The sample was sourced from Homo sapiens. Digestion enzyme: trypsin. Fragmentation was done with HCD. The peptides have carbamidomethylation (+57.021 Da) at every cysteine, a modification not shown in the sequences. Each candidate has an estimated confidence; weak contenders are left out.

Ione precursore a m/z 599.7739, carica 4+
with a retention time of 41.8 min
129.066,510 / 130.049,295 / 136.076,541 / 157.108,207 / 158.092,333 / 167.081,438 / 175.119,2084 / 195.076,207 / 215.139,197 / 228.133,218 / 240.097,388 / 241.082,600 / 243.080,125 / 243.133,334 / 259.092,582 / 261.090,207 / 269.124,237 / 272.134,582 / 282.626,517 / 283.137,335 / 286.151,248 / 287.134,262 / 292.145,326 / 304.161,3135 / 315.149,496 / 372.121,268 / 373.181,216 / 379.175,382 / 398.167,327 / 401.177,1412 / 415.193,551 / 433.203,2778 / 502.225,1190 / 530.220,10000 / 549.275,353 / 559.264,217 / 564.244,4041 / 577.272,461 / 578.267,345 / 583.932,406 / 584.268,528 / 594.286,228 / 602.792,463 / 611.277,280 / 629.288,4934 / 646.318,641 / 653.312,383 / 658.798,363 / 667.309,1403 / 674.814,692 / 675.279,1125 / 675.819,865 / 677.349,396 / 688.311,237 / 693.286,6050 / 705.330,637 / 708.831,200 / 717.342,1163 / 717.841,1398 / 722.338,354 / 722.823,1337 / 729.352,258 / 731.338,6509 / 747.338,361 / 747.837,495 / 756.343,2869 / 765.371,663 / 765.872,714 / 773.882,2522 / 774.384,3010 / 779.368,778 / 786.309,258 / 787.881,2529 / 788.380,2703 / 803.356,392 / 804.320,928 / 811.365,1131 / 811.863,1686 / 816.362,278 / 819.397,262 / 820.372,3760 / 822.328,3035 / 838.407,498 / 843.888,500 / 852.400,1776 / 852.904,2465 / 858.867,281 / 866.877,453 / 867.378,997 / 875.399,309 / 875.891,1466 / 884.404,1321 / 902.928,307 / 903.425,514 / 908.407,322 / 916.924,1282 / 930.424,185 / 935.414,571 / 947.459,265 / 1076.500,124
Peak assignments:
m/z 175.119: y1 +R
m/z 304.161: y2 +E
m/z 433.203: y3 +E
m/z 564.244: y4 +M
m/z 282.626: y4^2
m/z 693.286: y5 +E
m/z 822.328: y6 +E
m/z 935.414: y7 +L
m/z 674.814: y10^2 +REQ
m/z 756.343: y11^2 +Y
m/z 820.372: y12^2 +Q
m/z 884.404: y13^2 +Q
m/z 272.134: b2 +RD
m/z 401.177: b3 +E
m/z 530.220: b4 +E
m/z 629.288: b5 +V
m/z 315.149: b5^2
m/z 379.175: b6^2 +Q
m/z 602.792: b9^2 +QYR
m/z 667.309: b10^2 +E
m/z 731.338: b11^2 +Q
m/z 787.881: b12^2 +L
m/z 852.400: b13^2 +E
m/z 916.924: b14^2 +E
m/z 157.108: y1-H2O
m/z 158.092: y1-NH3
m/z 286.151: y2-H2O
m/z 287.134: y2-NH3
m/z 415.193: y3-H2O
m/z 675.279: y5-H2O
m/z 804.320: y6-H2O
m/z 811.365: y12-H2O^2
m/z 811.863: y12-NH3^2
m/z 875.399: y13-H2O^2
m/z 875.891: y13-NH3^2
m/z 611.277: b5-H2O
m/z 658.798: b10-NH3^2
m/z 722.338: b11-H2O^2
m/z 722.823: b11-NH3^2
m/z 779.368: b12-NH3^2
m/z 843.888: b13-NH3^2
m/z 908.407: b14-NH3^2
m/z 373.181: a3
m/z 502.225: a4
m/z 215.139: int. LE-CO
m/z 228.133: int. VQ
m/z 241.082: int. EE-H2O
m/z 243.080: int. EM-H2O
m/z 243.133: int. LE
m/z 259.092: int. EE
m/z 261.090: int. EM
m/z 577.272: int. QYRE
m/z 136.076: imm Y
m/z 788.380: b12^2 M+1
m/z 852.904: b13^2 M+1
Proposed sequence: RDEEVQQYREQLEEMEER
Reliability: 99%
PTMs: none
Formula: C97H154N30O39S
Monoisotopic mass: 2395.0710 Da
Precursor error: -1.9 ppm
Intensity explained: 78%
Backbone bonds with an ion: 16 of 17
Species: Homo sapiens
Stretches of unproven order: R1-D2